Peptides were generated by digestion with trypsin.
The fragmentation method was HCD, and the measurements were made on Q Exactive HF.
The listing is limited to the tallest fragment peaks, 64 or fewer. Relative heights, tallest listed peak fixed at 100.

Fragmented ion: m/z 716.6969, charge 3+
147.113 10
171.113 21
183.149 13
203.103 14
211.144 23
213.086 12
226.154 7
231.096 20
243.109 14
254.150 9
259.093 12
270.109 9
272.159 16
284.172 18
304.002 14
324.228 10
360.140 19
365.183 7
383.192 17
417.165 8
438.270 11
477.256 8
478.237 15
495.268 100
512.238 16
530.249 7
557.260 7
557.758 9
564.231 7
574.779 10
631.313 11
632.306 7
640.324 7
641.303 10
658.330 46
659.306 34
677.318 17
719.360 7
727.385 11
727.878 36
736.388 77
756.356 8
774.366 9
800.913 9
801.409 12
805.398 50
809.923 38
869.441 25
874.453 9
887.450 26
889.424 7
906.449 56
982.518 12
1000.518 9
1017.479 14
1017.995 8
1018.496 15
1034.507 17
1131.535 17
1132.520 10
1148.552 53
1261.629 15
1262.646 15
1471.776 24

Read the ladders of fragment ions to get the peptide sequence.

The precursor ion (m/z 716.6969, charge 3+) has a neutral mass of 2147.069 Da.

The y series goes from the C-terminus, and its starting value is water plus a proton (19.018):
y1 147.113: +128.095 = K
y2 284.172: +137.059 = H
y4 495.268: +211.096 = possibly N + P
y5 658.330: +163.062 = Y
y6 805.398: +147.068 = F
y7 906.449: +101.051 = T
y8 1034.507: +128.058 = Q
y9 1148.552: +114.045 = N
y10 1261.629: +113.077 = L/I
y12 1471.776: +210.147 = possibly L/I + P
Step from the final y ion to the whole peptide (MH+): 676.30 = unidentified residues

b ions in order from the N-terminus, measured from a proton (1.007):
b2 171.113: +170.106 = possibly A + V, or G + L/I
b3 272.159: +101.046 = T
b5 530.249: +258.090 = a gap consistent with E + E
b6 677.318: +147.069 = F
b7 774.366: +97.048 = P
b8 887.450: +113.084 = L/I

That gives (170.106 Da)T(258.090 Da)FPLLNQTFY(211.096 Da)HK; these steps do not settle the rest. L = Leu or Ile.

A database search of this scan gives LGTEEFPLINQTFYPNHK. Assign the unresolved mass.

170.106 Da is LG, whose residues add up to 170.106.
258.090 Da is EE, whose residues add up to 258.085.
211.096 Da is PN, whose residues add up to 211.096.
Its calculated mass is 2147.069 Da, and the precursor gives 2147.069.

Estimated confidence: almost certain, 99%
Marked peaks: 147.113: y1 | 171.113: b2 | 183.149: int(PL-28) | 203.103: int(TE-28) | 211.144: int(PL) | 213.086: int(TE-18) | 231.096: int(TE) | 243.109: int(NQ) | 254.150: b3-18 | 259.093: int(EE) | 272.159: b3 | 284.172: y2 | 324.228: int(PLI) | 360.140: int(TEE) | 383.192: b4-18 | 417.165: int(GTEE) | 438.270: int(PLIN) | 477.256: y4-18 | 478.237: y4-17 | 495.268: y4 | 512.238: b5-18 | 530.249: b5 | 574.779: y9^2 | 631.313: y10^2 | 641.303: y5-17 | 658.330: y5 | 659.306: b6-18 | 677.318: b6 | 727.385: y12-18^2 | 727.878: y12-17^2 | 736.388: y12^2 | 756.356: b7-18 | 774.366: b7 | 800.913: y13-18^2 | 801.409: y13-17^2 | 805.398: y6 | 809.923: y13^2 | 869.441: b8-18 | 874.453: y14^2 | 887.450: b8 | 889.424: y7-17 | 906.449: y7 | 982.518: b9-18 | 1017.479: y8-17 | 1017.995: y17^2 | 1018.496: y17^2 13C | 1034.507: y8 | 1131.535: y9-17 | 1148.552: y9 | 1261.629: y10 | 1471.776: y12